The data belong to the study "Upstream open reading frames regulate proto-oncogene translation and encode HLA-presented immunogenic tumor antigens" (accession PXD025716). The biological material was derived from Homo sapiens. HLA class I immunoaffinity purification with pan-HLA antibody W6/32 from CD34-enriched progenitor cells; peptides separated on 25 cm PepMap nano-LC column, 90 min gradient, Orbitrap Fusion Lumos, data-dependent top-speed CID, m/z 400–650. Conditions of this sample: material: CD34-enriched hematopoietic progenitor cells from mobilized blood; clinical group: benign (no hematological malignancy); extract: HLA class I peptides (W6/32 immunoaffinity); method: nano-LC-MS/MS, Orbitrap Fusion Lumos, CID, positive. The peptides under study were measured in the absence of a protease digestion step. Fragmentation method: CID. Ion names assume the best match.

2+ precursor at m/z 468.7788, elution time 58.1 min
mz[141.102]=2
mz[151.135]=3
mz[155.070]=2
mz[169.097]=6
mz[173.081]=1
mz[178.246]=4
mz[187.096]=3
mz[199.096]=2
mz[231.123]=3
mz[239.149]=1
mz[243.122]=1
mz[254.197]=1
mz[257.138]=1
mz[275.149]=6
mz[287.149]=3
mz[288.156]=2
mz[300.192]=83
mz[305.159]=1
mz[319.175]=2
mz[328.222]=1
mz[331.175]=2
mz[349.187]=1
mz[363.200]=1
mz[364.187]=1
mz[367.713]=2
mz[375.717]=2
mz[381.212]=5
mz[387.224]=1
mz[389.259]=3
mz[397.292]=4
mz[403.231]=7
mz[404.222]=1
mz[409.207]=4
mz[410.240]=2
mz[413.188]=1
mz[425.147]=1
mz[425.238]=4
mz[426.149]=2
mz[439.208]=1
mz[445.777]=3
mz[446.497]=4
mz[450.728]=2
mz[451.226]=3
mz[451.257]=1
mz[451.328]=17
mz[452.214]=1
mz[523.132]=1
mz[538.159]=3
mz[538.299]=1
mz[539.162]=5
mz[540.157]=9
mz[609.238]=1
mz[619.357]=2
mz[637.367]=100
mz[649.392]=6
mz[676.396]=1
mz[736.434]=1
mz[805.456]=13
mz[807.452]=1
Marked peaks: 300.192 -> y3, 736.434 -> y7, 288.156 -> b3, 538.299 -> b5, 637.367 -> b6, 367.713 -> b7^2, 805.456 -> b8, 403.231 -> b8^2, 619.357 -> b6-18, 141.102 -> internal PA-28, 169.097 -> internal PA
Rank 1: SLSHLVPAL, 99%
Modified residues: none; Monoisotopic mass: 935.5440 Da; Mass error: -1.0 ppm; Intensity explained: 62%; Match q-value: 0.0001; Protein: Integrator complex subunit 4 (INTS4, Q96HW7); Protein's organism: Homo sapiens; Observed mass: 935.543 Da; Stretches of unproven order: S1-L2, H4-L5